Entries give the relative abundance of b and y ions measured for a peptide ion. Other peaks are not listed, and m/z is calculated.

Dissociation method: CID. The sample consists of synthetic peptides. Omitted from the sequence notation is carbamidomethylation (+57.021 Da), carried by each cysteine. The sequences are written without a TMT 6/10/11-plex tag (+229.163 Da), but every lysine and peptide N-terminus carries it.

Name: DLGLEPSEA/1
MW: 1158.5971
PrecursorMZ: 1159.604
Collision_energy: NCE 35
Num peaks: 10
345.197 6 b1
403.182 2 y4
458.281 8 b2
515.303 20 b3
628.387 30 b4
757.429 100 b5
815.415 2 y8
854.482 3 b6
941.514 5 b7
1070.557 23 b8

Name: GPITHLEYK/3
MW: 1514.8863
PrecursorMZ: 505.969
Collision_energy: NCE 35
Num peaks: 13
368.221 100 b5(2+)
376.276 23 y1
391.237 3 y4(2+)
424.763 39 b6(2+)
459.766 11 y5(2+)
489.285 8 b7(2+)
497.328 8 b3
539.339 64 y2
570.816 10 b8(2+)
598.376 40 b4
668.382 73 y3
735.435 16 b5
781.466 31 y4

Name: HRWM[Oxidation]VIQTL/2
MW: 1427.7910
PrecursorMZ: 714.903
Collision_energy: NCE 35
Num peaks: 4
534.802 17 b6(2+)
598.832 100 b7(2+)
649.355 67 b8(2+)
1068.597 17 b6

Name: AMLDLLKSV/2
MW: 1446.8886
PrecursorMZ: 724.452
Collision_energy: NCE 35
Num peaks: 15
301.207 13 b1
432.248 14 b2
545.332 10 b3
562.376 26 y3
574.352 2 y8(2+)
622.396 100 b7(2+)
660.359 77 b4
665.912 51 b8(2+)
675.460 45 y4
773.443 13 b5
788.544 62 y5
886.527 20 b6
903.571 23 y6
1016.655 13 y7
1147.696 15 y8

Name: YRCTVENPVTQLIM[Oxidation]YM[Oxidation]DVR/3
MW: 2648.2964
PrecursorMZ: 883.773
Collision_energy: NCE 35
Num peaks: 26
274.187 21 y2
519.766 7 b6(2+)
576.787 14 b7(2+)
625.313 29 b8(2+)
651.315 7 y10(2+)
674.848 36 b9(2+)
700.849 7 y11(2+)
725.372 14 b10(2+)
749.376 14 y12(2+)
789.401 36 b11(2+)
806.397 21 y13(2+)
810.413 7 b4
846.348 100 y6
870.918 7 y14(2+)
902.485 29 b13(2+)
959.432 21 y7
976.003 14 b14(2+)
1038.524 7 b6
1057.534 7 b15(2+)
1072.517 14 y8
1152.567 14 b7
1188.565 57 b17(2+)
1238.100 14 b18(2+)
1301.623 14 y10
1348.688 7 b9
1611.787 7 y13

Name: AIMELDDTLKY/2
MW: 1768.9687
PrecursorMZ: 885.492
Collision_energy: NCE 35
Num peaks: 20
301.207 14 b1
414.291 22 b2
539.339 20 y2
545.332 16 b3
652.423 8 y3
674.374 34 b4
735.392 2 y10(2+)
753.471 61 y4
787.459 16 b5
794.955 100 b10(2+)
868.498 42 y5
902.485 44 b6
983.525 21 y6
1017.512 61 b7
1096.609 24 y7
1118.560 8 b8
1225.651 17 y8
1231.644 9 b9
1356.692 29 y9
1469.776 14 y10